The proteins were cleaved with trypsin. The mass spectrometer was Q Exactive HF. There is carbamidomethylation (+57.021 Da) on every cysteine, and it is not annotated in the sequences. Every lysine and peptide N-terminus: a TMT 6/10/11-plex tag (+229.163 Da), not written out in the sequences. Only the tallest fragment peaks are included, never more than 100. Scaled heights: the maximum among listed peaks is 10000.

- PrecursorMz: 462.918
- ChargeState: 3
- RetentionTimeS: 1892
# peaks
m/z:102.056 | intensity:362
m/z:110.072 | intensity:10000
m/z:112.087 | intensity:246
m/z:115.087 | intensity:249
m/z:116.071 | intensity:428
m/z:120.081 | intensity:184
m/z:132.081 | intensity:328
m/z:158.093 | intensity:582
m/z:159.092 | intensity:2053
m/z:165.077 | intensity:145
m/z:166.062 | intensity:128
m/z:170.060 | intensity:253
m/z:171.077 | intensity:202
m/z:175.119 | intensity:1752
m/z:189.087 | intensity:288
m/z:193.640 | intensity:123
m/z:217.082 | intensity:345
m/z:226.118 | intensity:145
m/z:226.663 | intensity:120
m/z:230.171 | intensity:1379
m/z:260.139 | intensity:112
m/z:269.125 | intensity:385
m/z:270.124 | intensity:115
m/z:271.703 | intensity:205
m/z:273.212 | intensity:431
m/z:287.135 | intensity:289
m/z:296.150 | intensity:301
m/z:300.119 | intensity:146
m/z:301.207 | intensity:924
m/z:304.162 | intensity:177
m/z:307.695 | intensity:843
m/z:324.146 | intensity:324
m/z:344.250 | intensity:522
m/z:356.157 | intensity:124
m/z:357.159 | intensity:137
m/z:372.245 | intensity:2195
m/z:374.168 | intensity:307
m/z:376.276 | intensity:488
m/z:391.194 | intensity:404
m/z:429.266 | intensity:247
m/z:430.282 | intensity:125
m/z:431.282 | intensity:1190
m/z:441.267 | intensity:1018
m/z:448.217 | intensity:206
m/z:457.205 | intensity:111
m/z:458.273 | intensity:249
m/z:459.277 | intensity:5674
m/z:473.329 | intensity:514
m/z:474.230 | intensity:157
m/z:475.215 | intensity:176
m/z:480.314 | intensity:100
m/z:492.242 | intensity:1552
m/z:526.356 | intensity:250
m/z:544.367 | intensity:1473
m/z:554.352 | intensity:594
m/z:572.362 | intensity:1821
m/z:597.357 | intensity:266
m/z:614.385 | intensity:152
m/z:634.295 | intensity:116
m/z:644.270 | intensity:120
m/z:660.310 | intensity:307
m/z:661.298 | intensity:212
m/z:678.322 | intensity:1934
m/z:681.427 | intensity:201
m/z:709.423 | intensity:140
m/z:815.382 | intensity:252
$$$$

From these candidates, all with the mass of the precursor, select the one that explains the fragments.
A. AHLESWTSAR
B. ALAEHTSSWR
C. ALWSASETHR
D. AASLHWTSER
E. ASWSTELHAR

D, which is AASLHWTSER. b and y ions that find a matching peak: 2 for A, 2 for B, 2 for C, 11 for D and 2 for E.

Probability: 99%
What each peak is: immonium E 102.056; immonium H 110.072; immonium R-17 112.087; y1-17 158.093; immonium W 159.092; int(TS-18) 171.077; y1 175.119; int(TS) 189.087; int(SE) 217.082; cleaved tag 230.171; a1 273.212; y2-17 287.135; int(HW-28) 296.150; b1 301.207; y2 304.162; int(HW) 324.146; a2 344.250; b2 372.245; y3-17 374.168; y3 391.194; a3 431.282; b3-18 441.267; b3 459.277; y4-18 474.230; y4-17 475.215; y4 492.242; a4 544.367; b4-18 554.352; b4 572.362; y5-18 660.310; y5-17 661.298; y5 678.322; a5 681.427; b5 709.423; y6 815.382